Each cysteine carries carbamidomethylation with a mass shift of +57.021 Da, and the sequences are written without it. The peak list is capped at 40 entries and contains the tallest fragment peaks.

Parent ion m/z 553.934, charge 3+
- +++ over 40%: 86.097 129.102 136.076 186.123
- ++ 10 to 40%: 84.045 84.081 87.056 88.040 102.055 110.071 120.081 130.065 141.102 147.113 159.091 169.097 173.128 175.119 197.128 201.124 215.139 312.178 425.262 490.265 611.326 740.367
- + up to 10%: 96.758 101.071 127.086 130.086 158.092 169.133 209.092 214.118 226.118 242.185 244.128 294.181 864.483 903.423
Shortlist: {"NVDKNWYEGELHR": "confident, 99%"}
Formula: C73H106N22O23; Monoisotopic mass: 1658.7801 Da; Intensity explained: 60%; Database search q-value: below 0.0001; Neutral mass: 1658.780 Da
Peak assignments: y1 (175.119), y2 (312.178), y3 (425.262), y5 (611.326), y6 (740.367), y7 (903.423), b2 (214.118), y1-NH3 (158.092), a1 (87.056), a2 (186.123), internal DK (244.128), imm(E-H2O) (84.045), imm(K-NH3) (84.081), imm(L/I) (86.097), imm(D) (88.040), imm(E) (102.055), imm(H) (110.071), imm(Y) (136.076), imm(W) (159.091)

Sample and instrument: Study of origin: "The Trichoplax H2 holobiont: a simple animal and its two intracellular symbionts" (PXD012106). Species sampled: Trichoplax sp. H2. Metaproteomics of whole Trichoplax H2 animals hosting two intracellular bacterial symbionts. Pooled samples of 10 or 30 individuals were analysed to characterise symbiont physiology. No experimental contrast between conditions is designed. Conditions of this sample: material: whole animals. The digestion used trypsin. Run on Q Exactive, fragmented with HCD.